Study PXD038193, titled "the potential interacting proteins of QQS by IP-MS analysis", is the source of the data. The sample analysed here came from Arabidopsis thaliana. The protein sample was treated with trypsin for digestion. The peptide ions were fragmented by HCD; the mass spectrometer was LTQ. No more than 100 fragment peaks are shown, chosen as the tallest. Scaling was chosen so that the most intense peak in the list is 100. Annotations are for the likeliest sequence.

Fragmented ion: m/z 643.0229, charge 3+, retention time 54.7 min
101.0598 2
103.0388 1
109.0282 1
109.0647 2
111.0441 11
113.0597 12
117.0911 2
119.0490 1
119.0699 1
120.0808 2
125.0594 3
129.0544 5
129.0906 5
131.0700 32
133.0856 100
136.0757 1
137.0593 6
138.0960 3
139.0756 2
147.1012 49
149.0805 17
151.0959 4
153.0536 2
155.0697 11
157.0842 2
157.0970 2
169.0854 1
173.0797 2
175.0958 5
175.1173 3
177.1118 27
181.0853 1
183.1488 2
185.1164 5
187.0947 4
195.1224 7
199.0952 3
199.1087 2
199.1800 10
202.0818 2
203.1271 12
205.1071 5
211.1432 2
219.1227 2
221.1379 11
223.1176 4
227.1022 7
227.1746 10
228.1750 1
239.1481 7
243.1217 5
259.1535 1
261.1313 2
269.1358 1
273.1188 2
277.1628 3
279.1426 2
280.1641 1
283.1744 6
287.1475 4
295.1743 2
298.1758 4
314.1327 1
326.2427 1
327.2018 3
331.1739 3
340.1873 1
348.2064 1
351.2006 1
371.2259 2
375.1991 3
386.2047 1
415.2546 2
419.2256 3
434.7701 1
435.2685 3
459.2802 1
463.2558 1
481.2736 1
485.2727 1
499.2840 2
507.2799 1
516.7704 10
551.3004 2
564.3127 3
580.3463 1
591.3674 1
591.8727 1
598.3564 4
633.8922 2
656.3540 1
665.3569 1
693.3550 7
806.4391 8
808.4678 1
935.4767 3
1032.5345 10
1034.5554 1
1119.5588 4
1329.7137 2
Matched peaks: {"y1 +R": 175.1173, "y3 +FL": 435.2685, "y4 +E": 564.3127, "y5 +E": 693.3550, "y6 +I": 806.4391, "y7 +E": 935.4767, "y8 +P": 1032.5345, "y8^2+": 516.7704, "y9 +S": 1119.5588, "y11 +PL": 1329.7137, "y11^2+": 665.3569, "b2 +LL": 227.1746, "b3 +V": 326.2427, "b7": 598.3564, "y11-H2O^2+": 656.3540, "b7-H2O": 580.3463, "a2": 199.1800, "Imm-F": 120.0808}
Rank 1: LLVSGGAPLSPEIEEFLR 99%
Theoretical neutral mass: 1926.0462 Da | Mass error: +0.3 ppm | Cleavages seen: 11 of 17 | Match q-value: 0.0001 | Neutral mass: 1926.047 Da | Residues whose order the peaks leave open: S4-A7, P8-L9, F16-L17